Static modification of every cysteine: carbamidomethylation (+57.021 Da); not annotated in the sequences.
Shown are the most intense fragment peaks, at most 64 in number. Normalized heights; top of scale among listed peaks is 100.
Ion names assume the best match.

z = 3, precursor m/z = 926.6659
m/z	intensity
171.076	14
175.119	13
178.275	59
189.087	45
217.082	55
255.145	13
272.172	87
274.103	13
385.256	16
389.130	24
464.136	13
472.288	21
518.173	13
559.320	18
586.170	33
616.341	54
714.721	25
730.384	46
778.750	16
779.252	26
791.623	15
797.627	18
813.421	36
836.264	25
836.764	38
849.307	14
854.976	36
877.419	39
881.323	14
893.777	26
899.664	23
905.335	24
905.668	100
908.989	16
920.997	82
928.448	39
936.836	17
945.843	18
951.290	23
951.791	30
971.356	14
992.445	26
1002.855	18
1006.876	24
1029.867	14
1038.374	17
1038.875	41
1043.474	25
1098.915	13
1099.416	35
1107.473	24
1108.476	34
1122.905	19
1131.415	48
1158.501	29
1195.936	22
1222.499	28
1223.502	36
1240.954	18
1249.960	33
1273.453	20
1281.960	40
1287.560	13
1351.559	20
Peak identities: y_1 (175.119) | a_2 (189.087) | b_2 (217.082) | y_2-NH3 (255.145) | y_2 (272.172) | b_3 (274.103) | y_3 (385.256) | b_4 (389.130) | y_4 (472.288) | b_5 (518.173) | y_5 (559.320) | y_6 (616.341) | y_7 (730.384) | y_8-CH4SO (813.421) | y_8 (877.419) | parent-CH4SO(3+) (905.335) | parent-NH3(3+) (920.997) | y_9-CH4SO (928.448) | y_16-NH3(2+) (936.836) | y_9 (992.445) | y_17(2+) (1002.855) | y_18-NH3(2+) (1029.867) | y_18(2+) (1038.374) | y_18(2+) isotope (1038.875) | y_10-CH4SO (1043.474) | y_10 (1107.473) | y_11-CH4SO (1158.501) | y_11 (1222.499) | y_11 isotope (1223.502)
Best candidate: SEGDEGQADEDEQQDDDM(ox)NGSSLPR + a calcium ion in place of two protons (+37.947 Da) (site open)
Probability correct: 90%
Also possible: none found
Protein: DNA replication licensing factor MCM6 (MCM6, P53091)
Protein positions: 206-230

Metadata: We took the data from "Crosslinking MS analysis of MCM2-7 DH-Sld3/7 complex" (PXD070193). The sample under study is from Saccharomyces cerevisiae. Sample details: run type: fraction series; material: purified MCM2-7 double hexamer-Sld3/Sld7 protein complex; treatment: BS3 crosslinking; dose: 5 mM BS3; extract: tryptic peptides, size exclusion enriched crosslinked peptides; fraction: SEC fraction 8. Protein cleavage by trypsin. These spectra were measured on Orbitrap Fusion Lumos.